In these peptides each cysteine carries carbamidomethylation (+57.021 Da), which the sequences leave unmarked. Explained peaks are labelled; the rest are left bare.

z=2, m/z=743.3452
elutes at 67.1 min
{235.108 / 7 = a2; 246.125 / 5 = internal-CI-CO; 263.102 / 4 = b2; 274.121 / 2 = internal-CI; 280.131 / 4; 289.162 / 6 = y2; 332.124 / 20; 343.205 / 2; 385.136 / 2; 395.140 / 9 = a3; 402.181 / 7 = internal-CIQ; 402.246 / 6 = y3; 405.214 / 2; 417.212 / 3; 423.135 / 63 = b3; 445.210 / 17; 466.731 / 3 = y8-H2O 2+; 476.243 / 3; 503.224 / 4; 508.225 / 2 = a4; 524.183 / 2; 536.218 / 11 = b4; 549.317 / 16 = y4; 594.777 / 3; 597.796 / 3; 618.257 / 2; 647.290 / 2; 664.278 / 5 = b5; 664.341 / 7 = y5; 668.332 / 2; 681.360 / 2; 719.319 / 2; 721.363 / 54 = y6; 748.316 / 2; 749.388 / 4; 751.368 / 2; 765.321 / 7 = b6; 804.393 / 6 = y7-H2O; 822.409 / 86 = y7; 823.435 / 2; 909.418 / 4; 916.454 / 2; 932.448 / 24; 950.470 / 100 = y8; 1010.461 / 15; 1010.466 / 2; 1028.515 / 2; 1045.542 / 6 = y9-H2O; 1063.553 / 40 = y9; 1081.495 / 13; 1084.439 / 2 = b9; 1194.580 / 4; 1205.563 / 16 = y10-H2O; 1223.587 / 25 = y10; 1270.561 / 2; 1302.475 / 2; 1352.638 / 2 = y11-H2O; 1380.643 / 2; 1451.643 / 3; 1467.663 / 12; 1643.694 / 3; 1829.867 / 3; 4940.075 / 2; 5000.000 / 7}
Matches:
1. DFCIQTGDFLNR, probability 99%
Formula: C64H96N18O21S | Error: +2.7 ppm | Intensity explained: 73% | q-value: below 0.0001 | Residues the ladder does not order: D1-F2, N11-R12

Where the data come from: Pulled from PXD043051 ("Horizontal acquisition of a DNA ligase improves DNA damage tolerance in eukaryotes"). Source species: Adineta vaga. Conditions of this sample: material: whole animal soluble protein extract. The protein sample was treated with trypsin for digestion. These spectra were measured on timsTOF Pro.